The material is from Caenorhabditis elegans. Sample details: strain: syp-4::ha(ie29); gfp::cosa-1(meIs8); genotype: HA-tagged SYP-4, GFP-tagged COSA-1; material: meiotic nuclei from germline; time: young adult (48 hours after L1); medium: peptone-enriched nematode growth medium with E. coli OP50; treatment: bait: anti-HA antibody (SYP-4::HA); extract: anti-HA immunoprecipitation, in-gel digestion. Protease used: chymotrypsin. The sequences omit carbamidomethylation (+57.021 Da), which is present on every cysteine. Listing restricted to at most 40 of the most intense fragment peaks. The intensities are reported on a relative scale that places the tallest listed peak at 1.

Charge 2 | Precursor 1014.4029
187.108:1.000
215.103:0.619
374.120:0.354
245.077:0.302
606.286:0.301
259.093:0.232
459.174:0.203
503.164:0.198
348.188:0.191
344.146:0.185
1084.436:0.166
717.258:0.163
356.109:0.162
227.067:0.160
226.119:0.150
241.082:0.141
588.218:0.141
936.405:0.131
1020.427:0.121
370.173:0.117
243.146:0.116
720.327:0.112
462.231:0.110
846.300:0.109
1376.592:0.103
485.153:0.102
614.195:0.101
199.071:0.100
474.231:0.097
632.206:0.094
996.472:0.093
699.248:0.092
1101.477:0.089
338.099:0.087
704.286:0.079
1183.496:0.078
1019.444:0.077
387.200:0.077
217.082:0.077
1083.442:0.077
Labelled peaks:
m/z 348.188: y3
m/z 462.231: y4
m/z 606.286: y6
m/z 720.327: y7
m/z 936.405: y9
m/z 1083.442: y10
m/z 215.103: b2
m/z 344.146: b3
m/z 459.174: b4
m/z 588.218: b5
m/z 717.258: b6
m/z 846.300: b7
m/z 1019.444: y10-CH4SO
m/z 1376.592: y13-CH4SO
m/z 699.248: b6-H2O
m/z 187.108: a2
m/z 199.071: int. SE-H2O
m/z 217.082: int. SE
m/z 227.067: int. ED-H2O
m/z 241.082: int. EE-H2O
m/z 243.146: int. NK
m/z 245.077: int. ED
m/z 259.093: int. EE
m/z 356.109: int. EDE-H2O
m/z 374.120: int. EDE
m/z 387.200: int. GSNK
m/z 503.164: int. EDEE
Possible sequences:
#1 DVEDEEEVM[+15.9949]SENGSNKSN (prob. 0.99)
Modifications: oxidation on M9; Calculated mass: 2026.7909 Da; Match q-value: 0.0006; Source protein: Synaptonemal complex protein 4 (syp-4, Q9N5K3); Residues: 476-493; Observed mass: 2026.791 Da; Termini: one end was not made by the enzyme